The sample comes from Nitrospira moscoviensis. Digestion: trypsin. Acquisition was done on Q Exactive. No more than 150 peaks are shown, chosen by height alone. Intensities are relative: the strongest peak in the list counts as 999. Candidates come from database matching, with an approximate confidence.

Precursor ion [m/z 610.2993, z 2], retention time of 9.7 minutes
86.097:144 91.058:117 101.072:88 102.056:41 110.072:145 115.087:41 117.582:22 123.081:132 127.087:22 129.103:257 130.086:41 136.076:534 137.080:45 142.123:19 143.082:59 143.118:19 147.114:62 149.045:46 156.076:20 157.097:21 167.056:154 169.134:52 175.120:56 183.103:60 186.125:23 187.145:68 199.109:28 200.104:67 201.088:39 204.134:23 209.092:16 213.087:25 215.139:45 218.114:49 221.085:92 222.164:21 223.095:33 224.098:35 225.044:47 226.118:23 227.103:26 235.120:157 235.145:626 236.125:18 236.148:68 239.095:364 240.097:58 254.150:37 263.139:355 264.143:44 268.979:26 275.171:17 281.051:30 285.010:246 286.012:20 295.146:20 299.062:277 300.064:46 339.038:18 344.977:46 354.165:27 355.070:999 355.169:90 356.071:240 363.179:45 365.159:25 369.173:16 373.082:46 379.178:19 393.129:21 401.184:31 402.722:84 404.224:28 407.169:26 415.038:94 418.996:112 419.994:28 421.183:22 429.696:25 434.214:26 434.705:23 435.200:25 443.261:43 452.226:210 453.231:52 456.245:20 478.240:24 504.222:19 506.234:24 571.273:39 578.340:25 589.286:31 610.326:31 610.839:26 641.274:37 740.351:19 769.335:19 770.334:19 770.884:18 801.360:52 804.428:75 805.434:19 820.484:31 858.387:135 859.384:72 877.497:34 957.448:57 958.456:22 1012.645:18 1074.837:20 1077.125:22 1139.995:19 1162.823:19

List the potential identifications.
VYVGPDHPHQA (99%)

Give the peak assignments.
m/z 101.072: Q immonium
m/z 110.072: H immonium
m/z 136.076: Y immonium
m/z 137.080: Y immonium isotope
m/z 200.104: y2-H2O
m/z 201.088: y2-NH3
m/z 218.114: y2
m/z 235.145: a2
m/z 236.148: a2 isotope
m/z 254.150: int(VGP)
m/z 263.139: b2
m/z 264.143: b2 isotope
m/z 295.146: y5++
m/z 355.169: y3
m/z 363.179: int(PHQ)
m/z 401.184: y7++
m/z 407.169: int(GPDH)
m/z 421.183: y8-NH3++
m/z 429.696: y8++
m/z 434.214: y4-H2O
m/z 435.200: y4-NH3
m/z 452.226: y4
m/z 453.231: y4 isotope
m/z 589.286: y5
m/z 801.360: y7
m/z 858.387: y8
m/z 859.384: y8 isotope
m/z 957.448: y9
m/z 958.456: y9 isotope

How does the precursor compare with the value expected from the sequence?
Calculated m/z 610.2964 implies an error of +4.8 ppm.